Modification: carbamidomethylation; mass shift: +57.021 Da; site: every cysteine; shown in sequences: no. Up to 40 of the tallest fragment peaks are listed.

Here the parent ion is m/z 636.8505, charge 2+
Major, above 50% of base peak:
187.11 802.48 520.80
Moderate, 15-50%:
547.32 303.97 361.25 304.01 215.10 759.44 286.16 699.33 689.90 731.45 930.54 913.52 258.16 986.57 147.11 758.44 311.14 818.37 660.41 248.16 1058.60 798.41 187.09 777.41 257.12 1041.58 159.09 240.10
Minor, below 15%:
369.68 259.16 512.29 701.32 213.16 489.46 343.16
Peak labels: 147.11 y1 +K, 248.16 y2 +T, 361.25 y3 +L, 547.32 y4 +W, 660.41 y5 +L, 731.45 y6 +A, 802.48 y7 +A, 930.54 y8 +Q, 1058.60 y9 +Q, 215.10 b2 +DV, 343.16 b3 +Q, 913.52 y8-NH3, 1041.58 y9-NH3, 520.80 y9-H2O++, 187.11 a2, 257.12 int QQ, 159.09 W immonium
Likeliest peptide: DVQQAALWLTK
Conf.: high
Molecular formula: C58H93N15O17
Calculated monoisotopic mass: 1271.6874 Da
Precursor error: -0.7 ppm
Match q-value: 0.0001
Precursor neutral mass: 1271.686 Da
Order taken from the database: D1-V2

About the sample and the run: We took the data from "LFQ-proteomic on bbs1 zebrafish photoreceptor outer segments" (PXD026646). Material from Danio rerio was analysed. The sample: material: photoreceptor outer segments (retina); genotype: bbs1 knockout; time: adult, 5 months; extract: sucrose gradient enriched outer segments. The peptides come from proteins digested with trypsin. Fragmentation by HCD; spectra measured on Q Exactive HF.